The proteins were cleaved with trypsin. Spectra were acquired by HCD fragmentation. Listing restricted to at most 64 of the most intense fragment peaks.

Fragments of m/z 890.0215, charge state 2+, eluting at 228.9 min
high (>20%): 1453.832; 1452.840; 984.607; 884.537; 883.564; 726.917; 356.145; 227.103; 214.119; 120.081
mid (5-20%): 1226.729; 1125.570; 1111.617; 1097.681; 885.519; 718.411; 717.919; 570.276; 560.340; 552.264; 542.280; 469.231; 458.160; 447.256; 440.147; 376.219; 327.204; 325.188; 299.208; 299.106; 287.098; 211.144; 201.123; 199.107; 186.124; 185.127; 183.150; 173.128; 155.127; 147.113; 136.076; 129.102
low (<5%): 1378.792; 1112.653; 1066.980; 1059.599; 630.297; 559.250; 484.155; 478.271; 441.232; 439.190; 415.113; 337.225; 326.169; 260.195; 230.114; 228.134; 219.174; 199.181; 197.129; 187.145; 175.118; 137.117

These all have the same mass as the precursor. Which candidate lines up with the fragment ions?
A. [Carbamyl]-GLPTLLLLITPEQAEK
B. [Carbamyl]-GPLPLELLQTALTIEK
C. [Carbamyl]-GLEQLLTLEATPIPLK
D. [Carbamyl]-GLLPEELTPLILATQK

Answer: D

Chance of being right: 99%
Interpreted peaks:
129.10  y1-18
147.11  y1
183.15  int. LP-28
185.13  int. LA
186.12  a2
199.11  int. TP
211.14  int. LP
214.12  b2
227.10  int. PE
230.11  int. TQ
299.21  a3
327.20  b3
356.15  int. PEE
376.22  y3
441.23  int. ELTP
447.26  y4
469.23  int. LPEE
560.34  y5
570.28  int. PEELT
717.92  y13-18(2+)
718.41  y13-17(2+)
726.92  y13(2+)
883.56  y8
984.61  y9
1097.68  y10
1226.73  y11
1452.84  y13
1453.83  y13+i